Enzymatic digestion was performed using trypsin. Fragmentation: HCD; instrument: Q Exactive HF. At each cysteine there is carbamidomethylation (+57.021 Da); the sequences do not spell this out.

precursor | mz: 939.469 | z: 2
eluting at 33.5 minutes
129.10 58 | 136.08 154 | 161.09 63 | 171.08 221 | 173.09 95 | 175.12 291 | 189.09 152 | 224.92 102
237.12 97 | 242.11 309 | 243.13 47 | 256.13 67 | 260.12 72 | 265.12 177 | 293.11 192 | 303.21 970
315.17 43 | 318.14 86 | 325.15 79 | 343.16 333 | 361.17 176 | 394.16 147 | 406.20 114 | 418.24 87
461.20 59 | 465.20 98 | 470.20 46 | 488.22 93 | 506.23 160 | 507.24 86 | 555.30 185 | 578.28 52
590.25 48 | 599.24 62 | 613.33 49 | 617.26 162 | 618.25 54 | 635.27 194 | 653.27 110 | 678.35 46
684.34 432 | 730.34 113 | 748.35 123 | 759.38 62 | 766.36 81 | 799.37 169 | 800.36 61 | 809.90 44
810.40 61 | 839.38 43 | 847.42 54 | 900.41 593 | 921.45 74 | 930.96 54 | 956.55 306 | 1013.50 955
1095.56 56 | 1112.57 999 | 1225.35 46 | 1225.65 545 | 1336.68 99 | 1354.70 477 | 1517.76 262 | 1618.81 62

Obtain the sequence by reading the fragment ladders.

A neutral mass of 1876.923 Da follows from the precursor at m/z 939.469 with charge 2+.

From the C-terminus, the y series, with water plus one proton (19.018) as its origin:
y1 175.12: +156.10 = R
y2 303.21: +128.09 = K
y3 418.24: +115.03 = D
y4 555.30: +137.06 = H
y5 684.34: +129.04 = E
y6 799.37: +115.03 = D
y7 900.41: +101.04 = T
y8 1013.50: +113.09 = L/I
y9 1112.57: +99.07 = V
y10 1225.65: +113.08 = L/I
y11 1354.70: +129.05 = E
y12 1517.76: +163.06 = Y
y13 1618.81: +101.05 = T
From the end of the y ladder to the whole peptide (MH+): 259.12 = a gap consistent with K + M

b ladder (N-terminus first), start = proton (1.007):
b2 189.09: +188.08 = a gap consistent with S + T
b3 260.12: +71.03 = A
b4 361.17: +101.05 = T
b6 653.27: +292.10 = a gap consistent with E + Y
b7 766.36: +113.09 = L/I

Together the steps give <gap 188.08>ATYELVLTDEHDKR, with each open stretch written as its mass. L = Leu or Ile.

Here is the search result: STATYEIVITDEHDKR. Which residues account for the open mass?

Gap 188.08 -> ST (188.080)
Calculated mass 1876.917 Da; observed 1876.923 Da.

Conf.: near certain
Annotated peaks:
  1112.57 y9
  303.21 y2
  1013.50 y8
  900.41 y7
  1225.65 y10
  1354.70 y11
  684.34 y5
  343.16 b4-H2O
  242.11 b3-H2O
  175.12 y1
  1517.76 y12
  171.08 b2-H2O
  635.27 b6-H2O
  293.11 int(YE)
  555.30 y4
  265.12 int(TY)
  361.17 b4
  799.37 y6
  506.23 b5-H2O
  136.08 Y immonium
  189.09 b2
  394.16 int(TYE)
  748.35 b7-H2O
  406.20 int(YEI)
  653.27 b6
  1336.68 y11-H2O
  465.20 int(ATYE)
  237.12 int(TY-CO)
  173.09 int(TA)
  418.24 y3
  507.24 int(TYEI)
  766.36 b7
  260.12 b3
  161.09 a2
  759.38 y12^2
  1618.81 y13
  810.40 y13^2 13C
  847.42 b8-H2O
  930.96 precursor-NH3^2
  613.33 y10^2
  243.13 int(EI)
  809.90 y13^2